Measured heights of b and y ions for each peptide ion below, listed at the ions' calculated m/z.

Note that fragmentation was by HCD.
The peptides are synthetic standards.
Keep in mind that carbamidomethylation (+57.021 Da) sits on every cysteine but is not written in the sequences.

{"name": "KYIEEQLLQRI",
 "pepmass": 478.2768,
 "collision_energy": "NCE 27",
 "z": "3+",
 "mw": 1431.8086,
 "moz": [132.102, 208.634, 265.176, 267.650, 288.203, 292.166, 321.719, 332.171, 385.748, 396.200, 405.250, 416.262, 452.742, 529.346, 534.292, 642.430, 651.364, 663.335, 770.488, 791.393, 899.531, 904.477, 1017.562, 1028.573],
 "relInt": [1, 1, 9, 1, 8, 2, 3, 3, 1, 4, 12, 75, 1, 100, 14, 44, 2, 20, 3, 39, 1, 17, 1, 1],
 "ann": ["y1", "y3 2+", "y4 2+", "b4 2+", "y2", "b2", "y5 2+", "b5 2+", "y6 2+", "b6 2+", "b3", "y3", "b7 2+", "y4", "b4", "y5", "b10 2+", "b5", "y6", "b6", "y7", "b7", "b8", "y8"]}

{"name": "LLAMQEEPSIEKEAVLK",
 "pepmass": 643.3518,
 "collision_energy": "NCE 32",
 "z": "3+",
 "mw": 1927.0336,
 "moz": [147.113, 227.175, 260.197, 298.213, 344.224, 359.265, 429.253, 430.302, 465.287, 508.803, 557.329, 559.345, 621.851, 686.372, 750.401, 785.395, 815.397, 815.921, 851.440, 907.982, 929.567, 1016.599, 1112.566, 1113.651, 1242.694, 1371.737, 1499.795],
 "relInt": [25, 100, 26, 41, 1, 5, 3, 9, 1, 3, 49, 8, 8, 18, 22, 1, 2, 26, 42, 8, 5, 7, 2, 71, 11, 12, 1],
 "ann": ["y1", "b2", "y2", "b3", "y6 2+", "y3", "b4", "y4", "y8 2+", "y9 2+", "y10 2+", "y5", "y11 2+", "y12 2+", "y13 2+", "b14 2+", "b7", "y14 2+", "y15 2+", "y16 2+", "y8", "y9", "b10", "y10", "y11", "y12", "y13"]}

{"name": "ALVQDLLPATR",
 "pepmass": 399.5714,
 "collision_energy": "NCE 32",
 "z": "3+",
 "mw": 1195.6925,
 "moz": [175.119, 185.128, 222.632, 276.167, 284.197, 347.204, 412.255, 444.257, 527.282, 557.341, 640.366, 670.425, 785.452],
 "relInt": [7, 16, 27, 3, 9, 15, 3, 100, 17, 3, 4, 1, 4],
 "ann": ["y1", "b2", "y4 2+", "y2", "b3", "y3", "b4", "y4", "b5", "y5", "b6", "y6", "y7"]}

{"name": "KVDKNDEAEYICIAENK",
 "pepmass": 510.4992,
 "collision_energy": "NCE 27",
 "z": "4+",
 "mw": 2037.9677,
 "moz": [147.113, 228.171, 231.121, 261.156, 287.663, 343.198, 350.685, 367.679, 390.198, 415.206, 424.221, 450.725, 461.235, 471.293, 489.226, 515.246, 574.320, 596.778, 653.320, 700.362, 733.335, 734.350, 789.877, 829.405, 847.434, 900.442, 1029.485, 1192.548, 1305.632],
 "relInt": [5, 2, 4, 21, 4, 4, 1, 16, 11, 1, 2, 3, 80, 1, 1, 31, 57, 100, 35, 2, 11, 56, 1, 2, 2, 2, 8, 6, 1],
 "ann": ["y1", "b2", "y4 2+", "y2", "y5 2+", "b3", "b6 2+", "y6 2+", "y3", "b7 2+", "y7 2+", "b8 2+", "y4", "b4", "b12 3+", "b9 2+", "y5", "b10 2+", "b11 2+", "b6", "b12 2+", "y6", "b13 2+", "b7", "y7", "b8", "b9", "b10", "b11"]}

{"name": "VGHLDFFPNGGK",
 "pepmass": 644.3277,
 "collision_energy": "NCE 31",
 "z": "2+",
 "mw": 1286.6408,
 "moz": [147.113, 157.097, 204.134, 261.156, 294.156, 375.199, 407.240, 408.706, 472.251, 514.253, 522.267, 542.764, 566.283, 571.275, 594.793, 619.320, 669.336, 766.388, 816.404, 881.415, 913.457, 994.499, 1027.500, 1084.521, 1131.558, 1141.542, 1188.580],
 "relInt": [10, 1, 10, 23, 96, 9, 18, 1, 100, 1, 15, 1, 82, 1, 35, 25, 14, 25, 21, 64, 1, 51, 2, 1, 1, 2, 2],
 "ann": ["y1", "b2", "y2", "y3", "b3", "y4", "b4", "b7 2+", "y5", "b9 2+", "b5", "b10 2+", "y10 2+", "b11 2+", "y11 2+", "y6", "b6", "y7", "b7", "y8", "b8", "y9", "b9", "b10", "y10", "b11", "y11"]}

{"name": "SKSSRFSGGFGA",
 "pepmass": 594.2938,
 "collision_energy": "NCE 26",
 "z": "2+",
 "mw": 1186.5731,
 "moz": [147.076, 216.134, 294.145, 303.166, 408.188, 447.725, 521.259, 546.299, 549.770, 550.778, 780.400, 798.389, 837.421, 885.421, 894.443, 972.453, 1041.511],
 "relInt": [16, 27, 12, 4, 3, 7, 64, 8, 46, 14, 7, 4, 7, 11, 20, 100, 23],
 "ann": ["y2", "b2", "y3", "b3", "y5", "b9 2+", "b10 2+", "b5", "b11 2+", "y11 2+", "b7", "y8", "b8", "y9", "b9", "y10", "b10"]}

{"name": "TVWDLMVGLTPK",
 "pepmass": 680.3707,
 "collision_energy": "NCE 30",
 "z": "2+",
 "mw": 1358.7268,
 "moz": [147.113, 201.123, 244.166, 345.213, 373.217, 387.203, 458.297, 502.230, 515.319, 580.313, 614.387, 615.314, 745.428, 845.423, 858.512, 902.444, 973.539, 1015.528, 1159.618],
 "relInt": [4, 42, 35, 25, 1, 4, 3, 7, 32, 5, 33, 4, 39, 1, 41, 1, 48, 1, 100],
 "ann": ["y1", "b2", "y2", "y3", "y7 2+", "b3", "y4", "b4", "y5", "y10 2+", "y6", "b5", "y7", "b7", "y8", "b8", "y9", "b9", "y10"]}

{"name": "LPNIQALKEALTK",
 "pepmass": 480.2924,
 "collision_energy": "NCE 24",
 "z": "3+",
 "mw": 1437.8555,
 "moz": [147.113, 211.144, 248.160, 325.187, 437.274, 501.303, 557.845, 561.324, 614.867, 637.367, 663.393, 689.419, 750.451, 802.503, 873.540, 1001.599, 1078.625],
 "relInt": [2, 3, 2, 2, 2, 3, 4, 3, 31, 2, 100, 3, 1, 1, 2, 1, 1],
 "ann": ["y1", "b2", "y2", "b3", "y8 2+", "y9 2+", "y10 2+", "y5", "y11 2+", "b6", "y12 2+", "y6", "b7", "y7", "y8", "y9", "b10"]}

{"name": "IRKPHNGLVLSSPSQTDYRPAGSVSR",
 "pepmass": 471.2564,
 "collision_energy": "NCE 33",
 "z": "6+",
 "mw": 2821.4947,
 "moz": [175.119, 181.113, 224.629, 262.151, 268.493, 270.192, 306.187, 316.703, 337.185, 361.219, 373.725, 398.287, 402.235, 405.916, 415.236, 448.251, 458.777, 496.767, 505.273, 507.587, 508.312, 536.597, 554.281, 564.854, 576.310, 604.805, 608.370, 651.886, 668.834, 673.363, 712.350, 746.442, 760.876, 804.392, 847.908, 916.548, 1015.616],
 "relInt": [10, 1, 1, 23, 1, 4, 1, 3, 4, 7, 3, 2, 16, 1, 6, 3, 85, 100, 5, 14, 85, 1, 22, 17, 3, 22, 5, 6, 9, 16, 20, 1, 11, 2, 2, 1, 1],
 "ann": ["y1", "y3 2+", "y4 2+", "y2", "b7 3+", "b2", "b8 3+", "b5 2+", "y7 2+", "y3", "b6 2+", "b3", "b7 2+", "b11 3+", "y8 2+", "y4", "b8 2+", "y9 2+", "y5", "y14 3+", "b9 2+", "y15 3+", "y10 2+", "b10 2+", "y6", "y11 2+", "b11 2+", "b12 2+", "y12 2+", "y7", "y13 2+", "b6", "y14 2+", "y15 2+", "y16 2+", "b8", "b9"]}

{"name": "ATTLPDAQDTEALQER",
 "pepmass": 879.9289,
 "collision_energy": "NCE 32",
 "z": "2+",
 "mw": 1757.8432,
 "moz": [173.092, 175.119, 274.140, 304.162, 387.224, 432.220, 545.304, 580.781, 599.304, 616.341, 686.821, 743.363, 745.384, 846.432, 913.426, 961.458, 1089.517, 1160.554, 1275.581, 1372.634, 1485.718, 1586.766],
 "relInt": [3, 5, 11, 4, 2, 7, 5, 1, 1, 10, 33, 6, 5, 18, 1, 17, 12, 20, 10, 100, 2, 1],
 "ann": ["b2", "y1", "b3", "y2", "b4", "y3", "y4", "y10 2+", "b6", "y5", "y12 2+", "y13 2+", "y6", "y7", "b9", "y8", "y9", "y10", "y11", "y12", "y13", "y14"]}

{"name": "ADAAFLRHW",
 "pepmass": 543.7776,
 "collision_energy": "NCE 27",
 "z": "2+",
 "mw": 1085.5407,
 "moz": [187.071, 205.097, 258.108, 329.146, 342.156, 379.708, 415.227, 441.733, 450.746, 476.214, 498.257, 508.259, 589.298, 611.341, 745.399, 758.410, 829.447, 882.458, 900.484, 1015.511],
 "relInt": [21, 13, 46, 20, 12, 13, 21, 18, 100, 7, 22, 26, 2, 40, 18, 73, 37, 25, 30, 4],
 "ann": ["b2", "y1", "b3", "b4", "y2", "y5 2+", "y6 2+", "b8 2+", "y7 2+", "b5", "y3", "y8 2+", "b6", "y4", "b7", "y5", "y6", "b8", "y7", "y8"]}

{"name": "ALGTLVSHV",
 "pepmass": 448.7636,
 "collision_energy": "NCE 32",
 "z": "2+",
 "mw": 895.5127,
 "moz": [118.086, 185.128, 242.150, 255.145, 277.668, 342.177, 441.246, 554.330, 655.377, 712.399, 825.483],
 "relInt": [3, 55, 11, 75, 3, 84, 36, 25, 15, 100, 6],
 "ann": ["y1", "b2", "b3", "y2", "y5 2+", "y3", "y4", "y5", "y6", "y7", "y8"]}

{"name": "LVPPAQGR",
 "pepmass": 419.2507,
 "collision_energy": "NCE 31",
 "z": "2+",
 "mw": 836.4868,
 "moz": [175.119, 213.160, 232.140, 264.648, 313.174, 360.199, 431.236, 528.289, 625.342],
 "relInt": [3, 6, 1, 38, 100, 4, 11, 65, 45],
 "ann": ["y1", "b2", "y2", "y5 2+", "y6 2+", "y3", "y4", "y5", "y6"]}

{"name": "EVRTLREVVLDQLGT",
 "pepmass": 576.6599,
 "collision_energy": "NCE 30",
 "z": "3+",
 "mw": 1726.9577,
 "moz": [120.066, 177.087, 229.118, 290.171, 378.230, 385.219, 442.751, 492.285, 541.819, 565.314, 598.362, 655.875, 719.904, 755.452, 776.446, 804.957],
 "relInt": [11, 10, 1, 1, 1, 1, 1, 2, 8, 8, 10, 66, 100, 2, 40, 18],
 "ann": ["y1", "y2", "b2", "y3", "b6 2+", "b3", "b7 2+", "b8 2+", "b9 2+", "y10 2+", "b10 2+", "b11 2+", "b12 2+", "b6", "b13 2+", "b14 2+"]}